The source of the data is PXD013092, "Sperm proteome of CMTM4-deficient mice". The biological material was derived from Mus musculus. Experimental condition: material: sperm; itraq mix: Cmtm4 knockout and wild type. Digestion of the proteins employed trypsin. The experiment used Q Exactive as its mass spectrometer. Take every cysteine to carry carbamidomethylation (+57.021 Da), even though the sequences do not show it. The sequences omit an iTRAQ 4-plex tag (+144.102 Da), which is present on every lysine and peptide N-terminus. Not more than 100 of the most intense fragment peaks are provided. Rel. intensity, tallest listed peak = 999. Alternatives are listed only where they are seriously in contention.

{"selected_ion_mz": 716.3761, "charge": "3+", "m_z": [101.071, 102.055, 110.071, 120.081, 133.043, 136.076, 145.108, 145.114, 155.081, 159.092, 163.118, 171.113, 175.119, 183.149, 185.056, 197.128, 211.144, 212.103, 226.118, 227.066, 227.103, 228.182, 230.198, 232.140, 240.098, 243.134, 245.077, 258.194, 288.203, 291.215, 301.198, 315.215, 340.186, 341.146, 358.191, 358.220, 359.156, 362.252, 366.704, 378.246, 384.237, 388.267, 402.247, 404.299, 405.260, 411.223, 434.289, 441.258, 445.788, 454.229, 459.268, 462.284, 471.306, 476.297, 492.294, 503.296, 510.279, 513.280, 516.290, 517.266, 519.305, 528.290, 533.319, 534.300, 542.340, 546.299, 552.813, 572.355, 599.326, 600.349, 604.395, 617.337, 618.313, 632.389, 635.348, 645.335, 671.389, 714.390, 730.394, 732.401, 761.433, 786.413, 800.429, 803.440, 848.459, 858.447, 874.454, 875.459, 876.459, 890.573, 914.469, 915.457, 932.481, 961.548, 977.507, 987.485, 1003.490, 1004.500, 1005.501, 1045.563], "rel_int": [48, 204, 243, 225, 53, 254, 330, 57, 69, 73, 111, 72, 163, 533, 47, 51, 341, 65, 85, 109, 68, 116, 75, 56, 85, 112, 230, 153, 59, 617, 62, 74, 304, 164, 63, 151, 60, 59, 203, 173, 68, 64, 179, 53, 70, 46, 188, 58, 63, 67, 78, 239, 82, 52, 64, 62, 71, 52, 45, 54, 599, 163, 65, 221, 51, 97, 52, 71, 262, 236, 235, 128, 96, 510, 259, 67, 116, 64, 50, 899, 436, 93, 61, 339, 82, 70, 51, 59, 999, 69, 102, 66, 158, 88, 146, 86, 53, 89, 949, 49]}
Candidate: LGFGLEDEPLEAPTKEN (very high)
PTMs: only the fixed ones | Molecular formula: C90[13C]6H151N21[15N]2O32 | Theoretical neutral mass: 2146.1037 Da | Precursor mass error: +1.3 ppm | Share of listed intensity explained: 67% | Bond coverage: 14 of 16 | Protein: Erlin-2 (Erlin2, Q8BFZ9) | Location: 324-340 | Protein's organism: Mus musculus | Precursor neutral mass: 2146.106 Da | Stretches of unproven order: K15-N17
Fragment assignments: E immonium at 102.055, F immonium at 120.081, intact tag at 145.108, int. GL at 171.113, int. PL-CO at 183.149, int. PL at 211.144, int. EP at 227.103, a1+ at 230.198, int. LE at 243.134, y2-NH3+ at 245.077, b1+ at 258.194, b2+ at 315.215, int. EPL at 340.186, y5-NH3++ at 358.191, y5++ at 366.704, int. KE-H2O at 384.237, int. KE at 402.247, int. PLEA at 411.223, a3+ at 434.289, b3+ at 462.284, int. PTK at 471.306, int. TKE at 503.296, y3-H2O+ at 516.290, b4+ at 519.305, y3+ at 534.300, int. APTK at 542.340, int. PTKE at 600.349, a5+ at 604.395, y4-H2O+ at 617.337, b5+ at 632.389, y4+ at 635.348, y5-H2O+ at 714.390, y5+ at 732.401, b6+ at 761.433, y6-NH3+ at 786.413, y6+ at 803.440, a7+ at 848.459, b7-H2O+ at 858.447, b7+ at 876.459, y7-H2O+ at 914.469, y7-NH3+ at 915.457, y7+ at 932.481, a8+ at 977.507, b8-H2O+ at 987.485, b8+ at 1005.501, y8+ at 1045.563